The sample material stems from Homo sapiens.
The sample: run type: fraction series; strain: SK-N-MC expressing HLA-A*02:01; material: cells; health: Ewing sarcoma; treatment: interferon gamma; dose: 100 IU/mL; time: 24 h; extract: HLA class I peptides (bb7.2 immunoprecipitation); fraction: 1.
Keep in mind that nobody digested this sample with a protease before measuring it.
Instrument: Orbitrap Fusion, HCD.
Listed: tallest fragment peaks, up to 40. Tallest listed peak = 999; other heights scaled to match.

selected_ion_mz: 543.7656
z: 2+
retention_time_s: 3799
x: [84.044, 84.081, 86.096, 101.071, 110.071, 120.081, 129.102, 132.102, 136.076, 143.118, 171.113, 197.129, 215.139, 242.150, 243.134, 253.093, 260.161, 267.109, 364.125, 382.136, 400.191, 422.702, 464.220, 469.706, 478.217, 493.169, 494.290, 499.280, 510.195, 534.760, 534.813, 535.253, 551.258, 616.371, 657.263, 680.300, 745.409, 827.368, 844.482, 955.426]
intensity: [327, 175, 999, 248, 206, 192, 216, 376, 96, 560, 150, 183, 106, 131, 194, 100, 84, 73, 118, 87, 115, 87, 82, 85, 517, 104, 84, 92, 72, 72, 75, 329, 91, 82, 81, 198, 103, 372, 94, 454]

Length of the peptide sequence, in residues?
9 residues.

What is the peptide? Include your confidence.
GLQDHEFQI (near certain)

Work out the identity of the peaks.
ion	m/z
imm. E-H2O	84.044
imm. L/I	86.096
imm. Q	101.071
imm. H	110.071
imm. F	120.081
y1	132.102
a2	143.118
b2	171.113
y2-H2O	242.150
y2-NH3	243.134
internal DH	253.093
y2	260.161
internal HE	267.109
internal DHE-H2O	364.125
internal DHE	382.136
b8-NH3²⁺	469.706
b8²⁺	478.217
internal QDHE	510.195
precursor-H2O²⁺	534.760
precursor-NH3²⁺	535.253
b5	551.258
b6	680.300
b7	827.368
b8	955.426